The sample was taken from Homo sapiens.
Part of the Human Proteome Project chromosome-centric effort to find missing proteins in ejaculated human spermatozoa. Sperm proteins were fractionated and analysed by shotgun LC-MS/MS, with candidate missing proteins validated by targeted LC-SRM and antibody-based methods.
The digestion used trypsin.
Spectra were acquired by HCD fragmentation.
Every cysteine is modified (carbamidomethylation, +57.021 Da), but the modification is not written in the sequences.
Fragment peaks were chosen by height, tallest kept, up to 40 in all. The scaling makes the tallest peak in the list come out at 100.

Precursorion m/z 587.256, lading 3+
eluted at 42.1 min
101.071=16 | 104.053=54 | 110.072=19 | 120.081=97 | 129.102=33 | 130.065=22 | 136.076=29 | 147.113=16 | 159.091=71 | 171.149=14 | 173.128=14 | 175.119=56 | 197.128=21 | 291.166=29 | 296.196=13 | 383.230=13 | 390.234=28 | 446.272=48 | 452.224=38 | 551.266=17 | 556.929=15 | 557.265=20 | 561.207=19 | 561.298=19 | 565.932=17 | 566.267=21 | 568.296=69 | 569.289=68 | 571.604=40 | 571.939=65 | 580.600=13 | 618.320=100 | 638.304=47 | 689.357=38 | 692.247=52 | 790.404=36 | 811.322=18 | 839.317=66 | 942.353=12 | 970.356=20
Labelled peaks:
m/z 175.119: y1
m/z 446.272: y4
m/z 561.298: y5
m/z 618.320: y6
m/z 689.357: y7
m/z 790.404: y8
m/z 561.207: b4
m/z 692.247: b5
m/z 839.317: b6
m/z 970.356: b7
m/z 452.224: y9-18^2
m/z 811.322: a6
m/z 104.053: immonium M
m/z 120.081: immonium F
Putative IDs:
* CRDEMFMTAGN[Deamidated]GTIR (near certain, 99%)
Modified residues: deamidation on N11
Elemental formula: C70H114N22O25S3
Theoretical neutral mass: 1758.7488 Da
Bonds covered: 9 of 14
Source protein: Cilia- and flagella-associated protein 52 (CFAP52, Q8N1V2)
Organism: Homo sapiens